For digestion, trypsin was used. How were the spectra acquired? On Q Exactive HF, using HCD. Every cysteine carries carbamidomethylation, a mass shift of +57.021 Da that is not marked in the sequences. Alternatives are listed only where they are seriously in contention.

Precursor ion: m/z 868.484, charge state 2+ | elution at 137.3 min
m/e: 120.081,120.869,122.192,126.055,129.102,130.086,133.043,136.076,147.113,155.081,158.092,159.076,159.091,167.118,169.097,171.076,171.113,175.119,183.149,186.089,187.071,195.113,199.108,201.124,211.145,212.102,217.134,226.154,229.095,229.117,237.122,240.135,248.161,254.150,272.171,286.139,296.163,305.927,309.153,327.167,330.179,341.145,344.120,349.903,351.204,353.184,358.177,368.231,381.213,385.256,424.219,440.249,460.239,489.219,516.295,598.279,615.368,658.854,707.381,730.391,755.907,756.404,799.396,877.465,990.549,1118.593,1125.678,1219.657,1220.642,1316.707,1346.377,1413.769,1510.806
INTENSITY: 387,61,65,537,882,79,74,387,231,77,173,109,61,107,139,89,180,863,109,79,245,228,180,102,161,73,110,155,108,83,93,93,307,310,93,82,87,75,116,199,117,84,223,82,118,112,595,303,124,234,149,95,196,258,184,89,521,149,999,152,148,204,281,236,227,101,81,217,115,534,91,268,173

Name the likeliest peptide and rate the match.
PKPPPTQLFDVMPIR
ID confidence: 99%

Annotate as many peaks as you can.
175.119: y1 +R | 385.256: y3 +PI | 516.295: y4 +M | 615.368: y5 +V | 730.391: y6 +D | 877.465: y7 +F | 990.549: y8 +L | 1118.593: y9 +Q | 1219.657: y10 +T | 1316.707: y11 +P | 658.854: y11^2 | 1413.769: y12 +P | 707.381: y12^2 | 1510.806: y13 +P | 755.907: y13^2 | 226.154: b2 +PK | 158.092: y1-NH3 | 368.231: y3-NH3 | 167.118: int(PP-CO) | 171.113: int(PT-CO) | 183.149: int(PI-CO) | 195.113: int(PP) | 199.108: int(PT) | 211.145: int(PI) | 296.163: int(PPT) | 309.153: int(PTQ-H2O) | 327.167: int(PTQ) | 424.219: int(PPTQ) | 440.249: int(PTQL) | 120.081: Imm-F | 756.404: y13^2 isotope

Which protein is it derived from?
Uncharacterized protein (CHLRE_01g025400v5, A0A2K3E6E5), residues 1198 to 1212.

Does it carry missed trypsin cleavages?
The peptide contains none.